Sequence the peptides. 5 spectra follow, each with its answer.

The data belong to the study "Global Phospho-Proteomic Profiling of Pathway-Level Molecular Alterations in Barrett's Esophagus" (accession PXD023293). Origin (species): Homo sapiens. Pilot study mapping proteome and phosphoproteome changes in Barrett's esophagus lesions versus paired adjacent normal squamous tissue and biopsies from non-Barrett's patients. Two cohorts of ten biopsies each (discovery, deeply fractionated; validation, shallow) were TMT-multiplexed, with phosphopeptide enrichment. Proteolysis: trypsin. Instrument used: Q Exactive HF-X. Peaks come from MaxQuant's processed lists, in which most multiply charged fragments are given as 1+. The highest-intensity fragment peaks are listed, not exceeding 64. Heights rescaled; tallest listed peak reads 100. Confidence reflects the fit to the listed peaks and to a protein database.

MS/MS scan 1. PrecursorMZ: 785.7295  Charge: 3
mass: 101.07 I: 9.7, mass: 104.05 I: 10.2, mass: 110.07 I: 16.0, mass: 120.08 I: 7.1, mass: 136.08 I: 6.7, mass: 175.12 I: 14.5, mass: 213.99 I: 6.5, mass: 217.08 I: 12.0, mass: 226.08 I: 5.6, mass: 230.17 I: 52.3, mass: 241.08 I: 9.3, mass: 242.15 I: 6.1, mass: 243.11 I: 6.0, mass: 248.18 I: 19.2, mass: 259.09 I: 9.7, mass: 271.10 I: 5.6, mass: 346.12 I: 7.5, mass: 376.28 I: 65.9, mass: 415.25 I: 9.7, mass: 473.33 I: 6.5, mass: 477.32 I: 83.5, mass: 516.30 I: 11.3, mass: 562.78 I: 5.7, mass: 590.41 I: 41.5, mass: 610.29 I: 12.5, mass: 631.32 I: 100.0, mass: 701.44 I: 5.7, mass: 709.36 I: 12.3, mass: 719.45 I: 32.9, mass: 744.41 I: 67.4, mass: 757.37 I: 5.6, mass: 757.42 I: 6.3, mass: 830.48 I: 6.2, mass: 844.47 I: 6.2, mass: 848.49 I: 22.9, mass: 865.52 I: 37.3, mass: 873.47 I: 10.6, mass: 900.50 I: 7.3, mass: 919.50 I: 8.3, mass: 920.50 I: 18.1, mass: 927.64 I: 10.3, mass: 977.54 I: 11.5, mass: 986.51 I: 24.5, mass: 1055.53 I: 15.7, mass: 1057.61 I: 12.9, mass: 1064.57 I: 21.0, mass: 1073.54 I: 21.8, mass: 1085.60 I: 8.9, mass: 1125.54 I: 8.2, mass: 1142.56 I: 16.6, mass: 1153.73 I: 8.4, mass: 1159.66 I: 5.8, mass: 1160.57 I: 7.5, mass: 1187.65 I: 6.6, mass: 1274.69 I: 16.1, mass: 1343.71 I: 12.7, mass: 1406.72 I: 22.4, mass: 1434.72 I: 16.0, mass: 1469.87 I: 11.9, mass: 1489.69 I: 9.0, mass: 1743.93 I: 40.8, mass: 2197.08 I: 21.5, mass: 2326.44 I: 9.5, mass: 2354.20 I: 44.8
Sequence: [+229.1629]-NATDLQNSSMSEEELTK[+229.1629], probability 0.99
Molecular formula: C91[13C]8H165N23[15N]2O38S
Bond coverage: 14 of 16
Organism: Homo sapiens
Neutral mass: 2354.167 Da
Peak identities:
mass: 101.07 I: 9.7 assignment: imm Q, mass: 104.05 I: 10.2 assignment: imm M, mass: 110.07 I: 16.0 assignment: ?, mass: 120.08 I: 7.1 assignment: ?, mass: 136.08 I: 6.7 assignment: ?, mass: 175.12 I: 14.5 assignment: ?, mass: 213.99 I: 6.5 assignment: ?, mass: 217.08 I: 12.0 assignment: internal TD, mass: 226.08 I: 5.6 assignment: ?, mass: 230.17 I: 52.3 assignment: whole tag, mass: 241.08 I: 9.3 assignment: internal EE-H2O, mass: 242.15 I: 6.1 assignment: internal LQ, mass: 243.11 I: 6.0 assignment: internal QN, mass: 248.18 I: 19.2 assignment: ?, mass: 259.09 I: 9.7 assignment: internal EE, mass: 271.10 I: 5.6 assignment: ?, mass: 346.12 I: 7.5 assignment: internal SEE, mass: 376.28 I: 65.9 assignment: y1, mass: 415.25 I: 9.7 assignment: b2, mass: 473.33 I: 6.5 assignment: ?, mass: 477.32 I: 83.5 assignment: y2, mass: 516.30 I: 11.3 assignment: b3, mass: 562.78 I: 5.7 assignment: ?, mass: 590.41 I: 41.5 assignment: y3, mass: 610.29 I: 12.5 assignment: ?, mass: 631.32 I: 100.0 assignment: b4, mass: 701.44 I: 5.7 assignment: y4-H2O, mass: 709.36 I: 12.3 assignment: ?, mass: 719.45 I: 32.9 assignment: y4, mass: 744.41 I: 67.4 assignment: b5, mass: 757.37 I: 5.6 assignment: ?, mass: 757.42 I: 6.3 assignment: ?, mass: 830.48 I: 6.2 assignment: y5-H2O, mass: 844.47 I: 6.2 assignment: ?, mass: 848.49 I: 22.9 assignment: y5, mass: 865.52 I: 37.3 assignment: ?, mass: 873.47 I: 10.6 assignment: ?, mass: 900.50 I: 7.3 assignment: ?, mass: 919.50 I: 8.3 assignment: ?, mass: 920.50 I: 18.1 assignment: ?, mass: 927.64 I: 10.3 assignment: ?, mass: 977.54 I: 11.5 assignment: y6, mass: 986.51 I: 24.5 assignment: b7, mass: 1055.53 I: 15.7 assignment: b8-H2O, mass: 1057.61 I: 12.9 assignment: ?, mass: 1064.57 I: 21.0 assignment: y7, mass: 1073.54 I: 21.8 assignment: b8, mass: 1085.60 I: 8.9 assignment: ?, mass: 1125.54 I: 8.2 assignment: ?, mass: 1142.56 I: 16.6 assignment: b9-H2O, mass: 1153.73 I: 8.4 assignment: ?, mass: 1159.66 I: 5.8 assignment: ?, mass: 1160.57 I: 7.5 assignment: b9, mass: 1187.65 I: 6.6 assignment: ?, mass: 1274.69 I: 16.1 assignment: ?, mass: 1343.71 I: 12.7 assignment: ?, mass: 1406.72 I: 22.4 assignment: ?, mass: 1434.72 I: 16.0 assignment: ?, mass: 1469.87 I: 11.9 assignment: ?, mass: 1489.69 I: 9.0 assignment: b12-H2O, mass: 1743.93 I: 40.8 assignment: ?, mass: 2197.08 I: 21.5 assignment: ?, mass: 2326.44 I: 9.5 assignment: ?, mass: 2354.20 I: 44.8 assignment: ?

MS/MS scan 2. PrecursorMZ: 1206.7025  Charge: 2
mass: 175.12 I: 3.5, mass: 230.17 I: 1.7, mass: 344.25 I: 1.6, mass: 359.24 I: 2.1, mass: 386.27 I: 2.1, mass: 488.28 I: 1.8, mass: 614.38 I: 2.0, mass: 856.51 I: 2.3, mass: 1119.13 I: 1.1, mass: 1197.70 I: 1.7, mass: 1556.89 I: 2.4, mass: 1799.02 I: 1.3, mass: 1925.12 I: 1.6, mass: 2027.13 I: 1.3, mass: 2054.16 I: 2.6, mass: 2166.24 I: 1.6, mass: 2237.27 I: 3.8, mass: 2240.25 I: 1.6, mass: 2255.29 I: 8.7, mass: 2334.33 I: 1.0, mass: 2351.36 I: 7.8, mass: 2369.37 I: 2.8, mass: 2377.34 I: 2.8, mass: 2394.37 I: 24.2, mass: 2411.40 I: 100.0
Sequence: [+229.1629]-RVELEAALQQAK[+229.1629]EELAR, probability 0.90
Molecular formula: C99[13C]8H184N28[15N]2O32
Bond coverage: 6 of 16
Organism: Homo sapiens
Neutral mass: 2411.390 Da
Peak identities:
mass: 175.12 I: 3.5 assignment: y1, mass: 230.17 I: 1.7 assignment: whole tag, mass: 344.25 I: 1.6 assignment: ?, mass: 359.24 I: 2.1 assignment: y3, mass: 386.27 I: 2.1 assignment: b1, mass: 488.28 I: 1.8 assignment: y4, mass: 614.38 I: 2.0 assignment: b3, mass: 856.51 I: 2.3 assignment: b5, mass: 1119.13 I: 1.1 assignment: ?, mass: 1197.70 I: 1.7 assignment: precursor-H2O++, mass: 1556.89 I: 2.4 assignment: y12, mass: 1799.02 I: 1.3 assignment: y14, mass: 1925.12 I: 1.6 assignment: b13, mass: 2027.13 I: 1.3 assignment: y16, mass: 2054.16 I: 2.6 assignment: b14, mass: 2166.24 I: 1.6 assignment: ?, mass: 2237.27 I: 3.8 assignment: ?, mass: 2240.25 I: 1.6 assignment: ?, mass: 2255.29 I: 8.7 assignment: ?, mass: 2334.33 I: 1.0 assignment: ?, mass: 2351.36 I: 7.8 assignment: ?, mass: 2369.37 I: 2.8 assignment: ?, mass: 2377.34 I: 2.8 assignment: ?, mass: 2394.37 I: 24.2 assignment: ?, mass: 2411.40 I: 100.0 assignment: ?

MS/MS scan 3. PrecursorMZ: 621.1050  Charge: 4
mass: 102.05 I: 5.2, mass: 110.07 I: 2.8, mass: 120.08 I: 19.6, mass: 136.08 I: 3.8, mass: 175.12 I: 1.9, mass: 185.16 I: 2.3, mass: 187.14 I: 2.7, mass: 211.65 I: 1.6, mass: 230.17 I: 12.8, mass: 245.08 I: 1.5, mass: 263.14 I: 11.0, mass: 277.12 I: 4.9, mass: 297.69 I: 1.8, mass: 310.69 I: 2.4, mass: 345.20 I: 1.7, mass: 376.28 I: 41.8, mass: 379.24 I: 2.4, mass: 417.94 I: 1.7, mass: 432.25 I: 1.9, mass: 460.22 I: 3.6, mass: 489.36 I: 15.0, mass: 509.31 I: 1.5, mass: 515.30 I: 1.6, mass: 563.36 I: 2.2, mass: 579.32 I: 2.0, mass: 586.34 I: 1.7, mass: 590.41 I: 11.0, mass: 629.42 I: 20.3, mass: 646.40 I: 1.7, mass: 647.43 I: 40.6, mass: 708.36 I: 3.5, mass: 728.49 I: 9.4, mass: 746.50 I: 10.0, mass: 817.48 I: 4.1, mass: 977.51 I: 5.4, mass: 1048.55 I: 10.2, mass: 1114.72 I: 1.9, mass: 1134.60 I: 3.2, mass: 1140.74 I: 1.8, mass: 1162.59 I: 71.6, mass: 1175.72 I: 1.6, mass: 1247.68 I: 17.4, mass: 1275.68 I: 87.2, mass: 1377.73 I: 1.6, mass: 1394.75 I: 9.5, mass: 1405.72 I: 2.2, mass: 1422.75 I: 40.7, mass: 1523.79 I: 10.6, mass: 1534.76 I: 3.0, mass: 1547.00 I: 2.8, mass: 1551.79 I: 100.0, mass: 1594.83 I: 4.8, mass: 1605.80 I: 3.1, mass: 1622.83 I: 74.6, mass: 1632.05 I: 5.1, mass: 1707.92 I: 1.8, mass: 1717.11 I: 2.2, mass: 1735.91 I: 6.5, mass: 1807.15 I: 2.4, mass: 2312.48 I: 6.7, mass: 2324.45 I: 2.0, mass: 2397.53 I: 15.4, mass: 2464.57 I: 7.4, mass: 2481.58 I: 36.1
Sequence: [+229.1629]-DDK[+229.1629]C[+57.0215]ANLFEALVGTLK[+229.1629], probability 0.99
Molecular formula: C102[13C]12H188N23[15N]3O32S
Bond coverage: 15 of 15
Organism: Homo sapiens
Neutral mass: 2480.391 Da
Peak identities:
mass: 102.05 I: 5.2 assignment: imm E, mass: 110.07 I: 2.8 assignment: ?, mass: 120.08 I: 19.6 assignment: imm F, mass: 136.08 I: 3.8 assignment: ?, mass: 175.12 I: 1.9 assignment: ?, mass: 185.16 I: 2.3 assignment: ?, mass: 187.14 I: 2.7 assignment: ?, mass: 211.65 I: 1.6 assignment: ?, mass: 230.17 I: 12.8 assignment: whole tag, mass: 245.08 I: 1.5 assignment: ?, mass: 263.14 I: 11.0 assignment: ?, mass: 277.12 I: 4.9 assignment: internal FE, mass: 297.69 I: 1.8 assignment: ?, mass: 310.69 I: 2.4 assignment: ?, mass: 345.20 I: 1.7 assignment: b1, mass: 376.28 I: 41.8 assignment: y1, mass: 379.24 I: 2.4 assignment: ?, mass: 417.94 I: 1.7 assignment: ?, mass: 432.25 I: 1.9 assignment: ?, mass: 460.22 I: 3.6 assignment: b2, mass: 489.36 I: 15.0 assignment: y2, mass: 509.31 I: 1.5 assignment: ?, mass: 515.30 I: 1.6 assignment: ?, mass: 563.36 I: 2.2 assignment: ?, mass: 579.32 I: 2.0 assignment: ?, mass: 586.34 I: 1.7 assignment: ?, mass: 590.41 I: 11.0 assignment: y3, mass: 629.42 I: 20.3 assignment: y4-H2O, mass: 646.40 I: 1.7 assignment: ?, mass: 647.43 I: 40.6 assignment: y4, mass: 708.36 I: 3.5 assignment: ?, mass: 728.49 I: 9.4 assignment: y5-H2O, mass: 746.50 I: 10.0 assignment: y5, mass: 817.48 I: 4.1 assignment: b3, mass: 977.51 I: 5.4 assignment: b4, mass: 1048.55 I: 10.2 assignment: b5, mass: 1114.72 I: 1.9 assignment: ?, mass: 1134.60 I: 3.2 assignment: a6, mass: 1140.74 I: 1.8 assignment: ?, mass: 1162.59 I: 71.6 assignment: b6, mass: 1175.72 I: 1.6 assignment: ?, mass: 1247.68 I: 17.4 assignment: a7, mass: 1275.68 I: 87.2 assignment: b7, mass: 1377.73 I: 1.6 assignment: ?, mass: 1394.75 I: 9.5 assignment: a8, mass: 1405.72 I: 2.2 assignment: b8-NH3, mass: 1422.75 I: 40.7 assignment: b8, mass: 1523.79 I: 10.6 assignment: a9, mass: 1534.76 I: 3.0 assignment: b9-NH3, mass: 1547.00 I: 2.8 assignment: ?, mass: 1551.79 I: 100.0 assignment: b9, mass: 1594.83 I: 4.8 assignment: a10, mass: 1605.80 I: 3.1 assignment: b10-NH3, mass: 1622.83 I: 74.6 assignment: b10, mass: 1632.05 I: 5.1 assignment: ?, mass: 1707.92 I: 1.8 assignment: a11, mass: 1717.11 I: 2.2 assignment: ?, mass: 1735.91 I: 6.5 assignment: b11, mass: 1807.15 I: 2.4 assignment: ?, mass: 2312.48 I: 6.7 assignment: ?, mass: 2324.45 I: 2.0 assignment: ?, mass: 2397.53 I: 15.4 assignment: ?, mass: 2464.57 I: 7.4 assignment: ?, mass: 2481.58 I: 36.1 assignment: ?

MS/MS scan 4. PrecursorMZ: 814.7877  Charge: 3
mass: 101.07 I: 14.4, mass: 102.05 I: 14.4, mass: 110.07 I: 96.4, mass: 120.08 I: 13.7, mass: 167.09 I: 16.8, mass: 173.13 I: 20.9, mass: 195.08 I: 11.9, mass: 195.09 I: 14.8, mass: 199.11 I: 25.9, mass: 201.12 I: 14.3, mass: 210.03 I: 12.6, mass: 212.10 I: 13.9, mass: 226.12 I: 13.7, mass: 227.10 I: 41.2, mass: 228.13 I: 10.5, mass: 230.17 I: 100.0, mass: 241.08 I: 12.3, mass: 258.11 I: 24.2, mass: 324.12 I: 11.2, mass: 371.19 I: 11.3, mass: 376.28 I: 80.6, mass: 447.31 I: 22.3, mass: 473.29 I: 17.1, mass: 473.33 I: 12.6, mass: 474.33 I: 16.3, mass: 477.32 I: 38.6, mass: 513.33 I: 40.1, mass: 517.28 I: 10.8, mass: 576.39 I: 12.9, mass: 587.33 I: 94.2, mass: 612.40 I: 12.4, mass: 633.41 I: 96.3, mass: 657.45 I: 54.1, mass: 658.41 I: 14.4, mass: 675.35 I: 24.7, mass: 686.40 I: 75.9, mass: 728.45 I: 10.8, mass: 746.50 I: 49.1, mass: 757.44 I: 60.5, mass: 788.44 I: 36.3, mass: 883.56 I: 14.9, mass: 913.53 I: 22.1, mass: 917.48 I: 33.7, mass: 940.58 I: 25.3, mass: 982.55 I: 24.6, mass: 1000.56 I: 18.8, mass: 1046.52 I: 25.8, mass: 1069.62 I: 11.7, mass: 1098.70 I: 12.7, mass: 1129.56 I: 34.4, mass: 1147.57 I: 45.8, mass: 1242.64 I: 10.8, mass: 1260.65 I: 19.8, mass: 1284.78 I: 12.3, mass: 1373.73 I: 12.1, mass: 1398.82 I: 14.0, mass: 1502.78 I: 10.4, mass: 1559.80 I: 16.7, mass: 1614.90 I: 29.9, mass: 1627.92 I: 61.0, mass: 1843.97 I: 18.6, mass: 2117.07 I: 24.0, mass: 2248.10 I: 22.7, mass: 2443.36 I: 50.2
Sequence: [+229.1629]-TGETGIEETILEGHLGVTK[+229.1629], probability 0.99
Molecular formula: C101[13C]8H182N24[15N]2O36
Bond coverage: 15 of 18
Organism: Homo sapiens
Neutral mass: 2441.341 Da
Peak identities:
mass: 101.07 I: 14.4 assignment: ?, mass: 102.05 I: 14.4 assignment: imm E, mass: 110.07 I: 96.4 assignment: imm H, mass: 120.08 I: 13.7 assignment: ?, mass: 167.09 I: 16.8 assignment: ?, mass: 173.13 I: 20.9 assignment: ?, mass: 195.08 I: 11.9 assignment: ?, mass: 195.09 I: 14.8 assignment: ?, mass: 199.11 I: 25.9 assignment: ?, mass: 201.12 I: 14.3 assignment: ?, mass: 210.03 I: 12.6 assignment: ?, mass: 212.10 I: 13.9 assignment: ?, mass: 226.12 I: 13.7 assignment: ?, mass: 227.10 I: 41.2 assignment: ?, mass: 228.13 I: 10.5 assignment: ?, mass: 230.17 I: 100.0 assignment: whole tag, mass: 241.08 I: 12.3 assignment: ?, mass: 258.11 I: 24.2 assignment: ?, mass: 324.12 I: 11.2 assignment: ?, mass: 371.19 I: 11.3 assignment: ?, mass: 376.28 I: 80.6 assignment: y1, mass: 447.31 I: 22.3 assignment: ?, mass: 473.29 I: 17.1 assignment: ?, mass: 473.33 I: 12.6 assignment: ?, mass: 474.33 I: 16.3 assignment: ?, mass: 477.32 I: 38.6 assignment: y2, mass: 513.33 I: 40.1 assignment: ?, mass: 517.28 I: 10.8 assignment: b3, mass: 576.39 I: 12.9 assignment: y3, mass: 587.33 I: 94.2 assignment: ?, mass: 612.40 I: 12.4 assignment: ?, mass: 633.41 I: 96.3 assignment: y4, mass: 657.45 I: 54.1 assignment: ?, mass: 658.41 I: 14.4 assignment: ?, mass: 675.35 I: 24.7 assignment: b5, mass: 686.40 I: 75.9 assignment: ?, mass: 728.45 I: 10.8 assignment: ?, mass: 746.50 I: 49.1 assignment: y5, mass: 757.44 I: 60.5 assignment: ?, mass: 788.44 I: 36.3 assignment: b6, mass: 883.56 I: 14.9 assignment: y6, mass: 913.53 I: 22.1 assignment: ?, mass: 917.48 I: 33.7 assignment: b7, mass: 940.58 I: 25.3 assignment: y7, mass: 982.55 I: 24.6 assignment: ?, mass: 1000.56 I: 18.8 assignment: ?, mass: 1046.52 I: 25.8 assignment: b8, mass: 1069.62 I: 11.7 assignment: y8, mass: 1098.70 I: 12.7 assignment: ?, mass: 1129.56 I: 34.4 assignment: b9-H2O, mass: 1147.57 I: 45.8 assignment: b9, mass: 1242.64 I: 10.8 assignment: b10-H2O, mass: 1260.65 I: 19.8 assignment: b10, mass: 1284.78 I: 12.3 assignment: ?, mass: 1373.73 I: 12.1 assignment: b11, mass: 1398.82 I: 14.0 assignment: ?, mass: 1502.78 I: 10.4 assignment: b12, mass: 1559.80 I: 16.7 assignment: b13, mass: 1614.90 I: 29.9 assignment: ?, mass: 1627.92 I: 61.0 assignment: ?, mass: 1843.97 I: 18.6 assignment: ?, mass: 2117.07 I: 24.0 assignment: ?, mass: 2248.10 I: 22.7 assignment: ?, mass: 2443.36 I: 50.2 assignment: ?

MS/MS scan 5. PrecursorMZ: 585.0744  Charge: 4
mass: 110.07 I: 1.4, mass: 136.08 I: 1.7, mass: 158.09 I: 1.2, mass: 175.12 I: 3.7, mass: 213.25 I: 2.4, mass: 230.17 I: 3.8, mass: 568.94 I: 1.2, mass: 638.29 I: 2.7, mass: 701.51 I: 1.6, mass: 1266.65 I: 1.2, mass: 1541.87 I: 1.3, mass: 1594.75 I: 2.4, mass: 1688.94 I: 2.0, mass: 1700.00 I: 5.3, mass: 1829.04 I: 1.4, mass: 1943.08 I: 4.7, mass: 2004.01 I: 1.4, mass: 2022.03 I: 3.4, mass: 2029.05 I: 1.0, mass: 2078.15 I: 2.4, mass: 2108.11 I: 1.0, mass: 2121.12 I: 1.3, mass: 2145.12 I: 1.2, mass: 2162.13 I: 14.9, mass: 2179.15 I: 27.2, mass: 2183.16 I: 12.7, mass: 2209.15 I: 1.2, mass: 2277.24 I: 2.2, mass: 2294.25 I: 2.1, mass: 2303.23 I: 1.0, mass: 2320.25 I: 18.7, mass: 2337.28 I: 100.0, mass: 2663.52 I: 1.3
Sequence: [+229.1629]-K[+229.1629]RPEEEK[+229.1629]DENYGR, probability 0.90
Molecular formula: C92[13C]12H168N25[15N]3O32
Bond coverage: 5 of 12
Organism: Homo sapiens
Neutral mass: 2336.268 Da
Peak identities:
mass: 110.07 I: 1.4 assignment: ?, mass: 136.08 I: 1.7 assignment: imm Y, mass: 158.09 I: 1.2 assignment: y1-NH3, mass: 175.12 I: 3.7 assignment: y1, mass: 213.25 I: 2.4 assignment: ?, mass: 230.17 I: 3.8 assignment: whole tag, mass: 568.94 I: 1.2 assignment: ?, mass: 638.29 I: 2.7 assignment: y5, mass: 701.51 I: 1.6 assignment: ?, mass: 1266.65 I: 1.2 assignment: ?, mass: 1541.87 I: 1.3 assignment: ?, mass: 1594.75 I: 2.4 assignment: y11, mass: 1688.94 I: 2.0 assignment: ?, mass: 1700.00 I: 5.3 assignment: b8, mass: 1829.04 I: 1.4 assignment: b9, mass: 1943.08 I: 4.7 assignment: b10, mass: 2004.01 I: 1.4 assignment: ?, mass: 2022.03 I: 3.4 assignment: ?, mass: 2029.05 I: 1.0 assignment: ?, mass: 2078.15 I: 2.4 assignment: ?, mass: 2108.11 I: 1.0 assignment: ?, mass: 2121.12 I: 1.3 assignment: ?, mass: 2145.12 I: 1.2 assignment: ?, mass: 2162.13 I: 14.9 assignment: ?, mass: 2179.15 I: 27.2 assignment: ?, mass: 2183.16 I: 12.7 assignment: ?, mass: 2209.15 I: 1.2 assignment: ?, mass: 2277.24 I: 2.2 assignment: ?, mass: 2294.25 I: 2.1 assignment: ?, mass: 2303.23 I: 1.0 assignment: ?, mass: 2320.25 I: 18.7 assignment: ?, mass: 2337.28 I: 100.0 assignment: precursor, mass: 2663.52 I: 1.3 assignment: ?